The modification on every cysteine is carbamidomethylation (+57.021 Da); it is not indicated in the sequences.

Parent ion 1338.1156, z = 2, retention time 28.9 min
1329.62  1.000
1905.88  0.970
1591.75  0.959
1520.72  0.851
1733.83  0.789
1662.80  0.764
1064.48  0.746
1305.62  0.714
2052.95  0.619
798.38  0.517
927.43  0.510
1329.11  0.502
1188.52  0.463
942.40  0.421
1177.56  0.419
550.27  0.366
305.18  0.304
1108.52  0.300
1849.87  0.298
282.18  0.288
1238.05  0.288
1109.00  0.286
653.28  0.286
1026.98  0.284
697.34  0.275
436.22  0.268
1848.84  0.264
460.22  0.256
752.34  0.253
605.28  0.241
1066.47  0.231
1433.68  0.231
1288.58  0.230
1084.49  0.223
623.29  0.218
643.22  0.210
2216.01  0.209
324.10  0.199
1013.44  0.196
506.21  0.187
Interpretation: VTVCYFGDAAASQGALHETFNMASK, very high, 99%
Modifications: only the fixed ones
Theoretical neutral mass: 2674.2156 Da
Precursor error: +0.4 ppm
Bonds covered: 21 of 24
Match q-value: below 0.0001
From protein: Pyruvate dehydrogenase E1 component subunit alpha (pdhA, Q1D8Y8)
Location: 156-180
Observed mass: 2674.217 Da
Residues the ladder does not order: G14-A15, A23-K25
Assignments:
1329.62  1.000 precursor-NH3^2
1905.88  0.970 y19
1591.75  0.959 y15
1520.72  0.851 y14
1733.83  0.789 y17
1662.80  0.764 y16
1064.48  0.746 y9
1305.62  0.714 y12
2052.95  0.619 y20
798.38  0.517 y7
927.43  0.510 y8
1329.11  0.502 precursor-H2O^2
1188.52  0.463 y22^2
942.40  0.421 b8
1177.56  0.419 y10
550.27  0.366 y5
305.18  0.304 y3
1108.52  0.300 y21^2
1849.87  0.298 unknown
282.18  0.288 b3-H2O
1238.05  0.288 y23^2
1109.00  0.286 unknown
653.28  0.286 unknown
1026.98  0.284 y20^2
697.34  0.275 y6
436.22  0.268 y4
1848.84  0.264 y18
460.22  0.256 b4
752.34  0.253 b6-H2O
605.28  0.241 b5-H2O
1066.47  0.231 b10-H2O
1433.68  0.231 y13
1288.58  0.230 y24^2
1084.49  0.223 b10
623.29  0.218 b5
643.22  0.210 unknown
2216.01  0.209 y21
324.10  0.199 int CY
1013.44  0.196 b9
506.21  0.187 unknown

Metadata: Material from Myxococcus xanthus DK 1622 was analysed. Conditions of this sample: strain: DK1622 background; material: cells. The protease here was trypsin. Tandem mass spectra were obtained on Orbitrap Exploris 480 by means of HCD fragmentation.